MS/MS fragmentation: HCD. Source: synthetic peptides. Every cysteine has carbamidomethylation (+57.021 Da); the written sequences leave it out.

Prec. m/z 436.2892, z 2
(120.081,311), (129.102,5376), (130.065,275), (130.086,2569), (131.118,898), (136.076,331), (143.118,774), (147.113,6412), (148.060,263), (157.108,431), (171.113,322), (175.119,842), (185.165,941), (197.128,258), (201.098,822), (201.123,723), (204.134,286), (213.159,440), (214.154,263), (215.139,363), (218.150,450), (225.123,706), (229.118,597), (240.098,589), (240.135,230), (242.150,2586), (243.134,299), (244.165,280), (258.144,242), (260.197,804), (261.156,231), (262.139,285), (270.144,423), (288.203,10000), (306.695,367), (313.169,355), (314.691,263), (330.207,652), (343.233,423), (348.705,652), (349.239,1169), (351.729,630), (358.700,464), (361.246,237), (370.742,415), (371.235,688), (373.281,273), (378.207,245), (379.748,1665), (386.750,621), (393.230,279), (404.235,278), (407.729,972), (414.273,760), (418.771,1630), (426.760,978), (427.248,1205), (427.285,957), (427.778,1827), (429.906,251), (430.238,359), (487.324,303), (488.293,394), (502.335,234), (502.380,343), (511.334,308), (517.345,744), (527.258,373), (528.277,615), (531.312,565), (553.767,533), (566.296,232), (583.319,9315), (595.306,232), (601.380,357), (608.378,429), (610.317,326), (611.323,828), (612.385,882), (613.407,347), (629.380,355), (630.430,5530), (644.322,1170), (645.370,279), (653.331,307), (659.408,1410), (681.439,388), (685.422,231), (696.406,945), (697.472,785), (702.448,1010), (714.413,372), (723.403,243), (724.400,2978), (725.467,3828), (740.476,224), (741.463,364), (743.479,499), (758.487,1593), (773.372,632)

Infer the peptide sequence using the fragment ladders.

The precursor m/z of 436.2892 at charge 2+ translates to a neutral mass of 870.564 Da.

y series, reading in from the C-terminus, initial value water plus a proton (19.018):
y1 147.113: +128.095 = K
y2 260.197: +113.084 = L/I
y3 361.246: +101.049 = T
y4 517.345: +156.099 = R
y5 630.430: +113.085 = L/I
y6 758.487: +128.057 = Q
From the final y ion to the full peptide (MH+): 113.08 = L/I

Reading the b ions from the N-terminus, with a proton (1.007) as the start:
b2 242.150: +241.143 = a gap, perhaps L/I + Q
b4 511.334: +269.184 = a gap, perhaps L/I + R
b5 612.385: +101.051 = T
b6 725.467: +113.082 = L/I
End of the b ladder to MH+ - H2O: 128.09 = K

Spectrum assigned to LQIRTIK (calc. 870.565 Da). Telling L from I takes more than these masses.

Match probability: 99%
Explained peaks:
y1: 147.113
y5: 630.430
y1-H2O: 129.102
b6: 725.467
b2: 242.150
y1-NH3: 130.086
precursor-NH3(2+): 427.778
y6(2+): 379.748
y6: 758.487
precursor-H2O(2+): 427.285
b5: 612.385
y2: 260.197
a6: 697.472
y4: 517.345
b2-NH3: 225.123
y6-NH3(2+): 371.235
y3-H2O: 343.233
y6-H2O(2+): 370.742
b5(2+): 306.695
y6-NH3: 741.463
y5-NH3: 613.407
b4: 511.334
a2: 214.154
y3: 361.246
y6-H2O: 740.476